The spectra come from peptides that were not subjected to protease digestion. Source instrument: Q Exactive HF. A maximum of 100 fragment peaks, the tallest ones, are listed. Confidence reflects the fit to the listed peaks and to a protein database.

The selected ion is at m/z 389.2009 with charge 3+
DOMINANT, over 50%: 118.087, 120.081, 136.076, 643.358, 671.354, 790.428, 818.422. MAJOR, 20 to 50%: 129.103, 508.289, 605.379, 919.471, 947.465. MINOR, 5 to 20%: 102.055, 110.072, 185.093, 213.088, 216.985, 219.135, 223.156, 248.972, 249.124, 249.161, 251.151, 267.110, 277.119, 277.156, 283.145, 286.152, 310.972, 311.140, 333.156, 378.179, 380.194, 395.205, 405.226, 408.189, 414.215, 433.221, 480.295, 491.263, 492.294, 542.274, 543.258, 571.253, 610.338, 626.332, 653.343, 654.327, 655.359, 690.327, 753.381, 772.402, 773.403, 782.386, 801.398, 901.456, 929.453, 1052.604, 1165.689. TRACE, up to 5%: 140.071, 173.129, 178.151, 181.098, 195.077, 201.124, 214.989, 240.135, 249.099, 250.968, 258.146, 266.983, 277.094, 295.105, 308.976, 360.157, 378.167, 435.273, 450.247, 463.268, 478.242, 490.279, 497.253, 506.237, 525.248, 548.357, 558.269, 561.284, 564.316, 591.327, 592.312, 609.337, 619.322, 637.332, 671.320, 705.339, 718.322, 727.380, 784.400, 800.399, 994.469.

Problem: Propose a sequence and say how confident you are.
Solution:
1. KEHLYFETV, 99%

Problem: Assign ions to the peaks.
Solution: immonium F at 120.08, b5 at 671.35, b6 at 818.42, immonium Y at 136.08, a5 at 643.36, a6 at 790.43, y1 at 118.09, b4 at 508.29, b7 at 947.47, a7 at 919.47, b5-NH3 at 654.33, b3 at 395.21, immonium E at 102.06, int. YF-CO at 283.15, int. HL at 251.15, b4-NH3 at 491.26, immonium H at 110.07, int. FE at 277.12, int. EHL at 380.19, y6-H2O at 753.38, y2 at 219.14, b3-NH3 at 378.18, a4 at 480.30, int. YF at 311.14, int. EH at 267.11, b7-H2O at 929.45, int. FE-CO at 249.12, b6-NH3 at 801.40, int. HLY at 414.22, b5-H2O at 653.34, int. EHLY at 543.26, int. LY-CO at 249.16, int. HL-CO at 223.16, int. LY at 277.16, int. HLYF at 561.28, int. FET-H2O at 360.16, b2-H2O at 240.14, int. EH-H2O at 249.10, y2-H2O at 201.12, int. FET at 378.17, b2 at 258.15, b4-H2O at 490.28

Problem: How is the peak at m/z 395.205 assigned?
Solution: The annotation at m/z 395.205 is b3, which stands for the first 3 residues (KEH), charge 1+.

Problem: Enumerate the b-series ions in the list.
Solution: b2, b3, b4, b5, b6 and b7.

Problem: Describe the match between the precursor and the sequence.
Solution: Since the calculated m/z is 389.2011, the error works out to -0.6 ppm.